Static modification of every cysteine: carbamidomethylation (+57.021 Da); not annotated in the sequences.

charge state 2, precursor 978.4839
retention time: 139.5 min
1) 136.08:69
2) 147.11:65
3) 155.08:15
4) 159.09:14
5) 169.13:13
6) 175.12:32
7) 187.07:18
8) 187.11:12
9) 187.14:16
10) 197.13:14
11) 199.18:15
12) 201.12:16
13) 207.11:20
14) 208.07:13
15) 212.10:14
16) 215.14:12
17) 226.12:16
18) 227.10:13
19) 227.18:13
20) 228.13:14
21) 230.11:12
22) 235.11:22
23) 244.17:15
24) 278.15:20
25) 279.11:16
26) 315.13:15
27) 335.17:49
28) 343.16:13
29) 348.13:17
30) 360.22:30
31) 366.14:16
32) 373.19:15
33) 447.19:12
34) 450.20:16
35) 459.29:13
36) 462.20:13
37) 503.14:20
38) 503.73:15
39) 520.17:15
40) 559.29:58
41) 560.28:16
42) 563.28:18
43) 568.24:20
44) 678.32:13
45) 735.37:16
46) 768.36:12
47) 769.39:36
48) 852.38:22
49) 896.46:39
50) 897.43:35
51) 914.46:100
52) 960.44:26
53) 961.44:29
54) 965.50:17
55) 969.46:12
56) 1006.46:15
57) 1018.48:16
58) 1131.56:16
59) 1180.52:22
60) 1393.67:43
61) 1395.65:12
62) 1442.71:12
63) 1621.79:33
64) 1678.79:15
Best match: AYLNDGREVLFDLDGMK - high
Chemical formula: C86H134N22O28S | Theoretical neutral mass: 1954.9459 Da | Error: +3.8 ppm | Protein match: Small ribosomal subunit protein mS25 (mrps-25, Q9N361) | Protein's organism: Caenorhabditis elegans | Observed mass: 1954.953 Da | Residues whose order the peaks leave open: A1-Y2, L3-V9
Peak annotations: 147.11 is y1 +K | 278.15 is y2 +M | 335.17 is y3 +G | 450.20 is y4 +D | 563.28 is y5 +L | 678.32 is y6 +D | 235.11 is b2 +AY | 1018.48 is b9 | 1131.56 is b10 +L | 1393.67 is b12 +FD | 1621.79 is b14 +LD | 1678.79 is b15 +G | 207.11 is a2 | 969.46 is precursor-H2O++ | 343.16 is int. LND | 360.22 is int. VLF | 136.08 is immonium Y

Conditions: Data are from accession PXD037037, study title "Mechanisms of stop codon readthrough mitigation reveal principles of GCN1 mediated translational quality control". Species listed for the study: Caenorhabditis elegans and Homo sapiens. Protease used: trypsin. Tandem mass spectra were obtained on Q Exactive HF by means of HCD fragmentation.